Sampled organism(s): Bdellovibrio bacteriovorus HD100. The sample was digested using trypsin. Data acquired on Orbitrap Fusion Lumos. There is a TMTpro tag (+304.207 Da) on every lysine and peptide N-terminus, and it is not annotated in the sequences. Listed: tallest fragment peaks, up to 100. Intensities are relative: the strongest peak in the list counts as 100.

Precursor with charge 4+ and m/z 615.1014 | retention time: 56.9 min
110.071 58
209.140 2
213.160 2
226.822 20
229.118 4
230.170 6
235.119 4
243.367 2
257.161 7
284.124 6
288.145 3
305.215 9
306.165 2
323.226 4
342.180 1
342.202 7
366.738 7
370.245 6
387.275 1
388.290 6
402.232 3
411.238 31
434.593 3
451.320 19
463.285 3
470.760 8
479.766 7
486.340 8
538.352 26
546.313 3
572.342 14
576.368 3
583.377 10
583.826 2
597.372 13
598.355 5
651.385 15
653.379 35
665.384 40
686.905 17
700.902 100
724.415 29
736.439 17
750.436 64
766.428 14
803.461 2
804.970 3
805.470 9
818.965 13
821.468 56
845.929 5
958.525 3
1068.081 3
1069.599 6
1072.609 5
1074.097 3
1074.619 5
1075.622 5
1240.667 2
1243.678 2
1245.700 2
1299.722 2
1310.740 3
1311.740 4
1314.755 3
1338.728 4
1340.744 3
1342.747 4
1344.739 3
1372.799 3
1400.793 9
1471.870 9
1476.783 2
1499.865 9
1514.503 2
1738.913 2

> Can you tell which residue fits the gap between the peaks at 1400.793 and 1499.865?
Measured gap 99.072 versus residue mass 99.068: a match to valine (V).

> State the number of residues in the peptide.
Peptide length = 18 residues.

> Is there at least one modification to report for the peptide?
No, nothing to report.

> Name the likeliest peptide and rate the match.
#1 TGIRPVGTGWAVHPADSK 99%

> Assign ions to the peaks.
- 700.902: b11(2+)
- 750.436: b12(2+)
- 110.071: imm(H)
- 821.468: y5
- 665.384: b10(2+)
- 653.379: y3
- 411.238: y5(2+)
- 724.415: y4
- 538.352: y2
- 451.320: y1
- 572.342: b9(2+)
- 818.965: b13(2+)
- 1499.865: b12
- 1471.870: a12
- 1400.793: b11
- 305.215: whole tag
- 470.760: y6-H2O(2+)
- 479.766: y6(2+)
- 366.738: b4(2+)
- 284.124: internal PAD
- 1311.740: b10-H2O
- 235.119: internal HP
- 1372.799: a11
- 546.313: b13(3+)
- 576.368: b3
- 463.285: b2
- 958.525: y6
- 402.232: y5-H2O(2+)
- 803.461: y5-H2O

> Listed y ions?
y1, y2, y3, y4, y5 and y6.

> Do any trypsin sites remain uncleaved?
Count: 0.

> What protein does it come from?
phosphatidylserine decarboxylase (psd, Q6MLZ2), residues 80 to 97.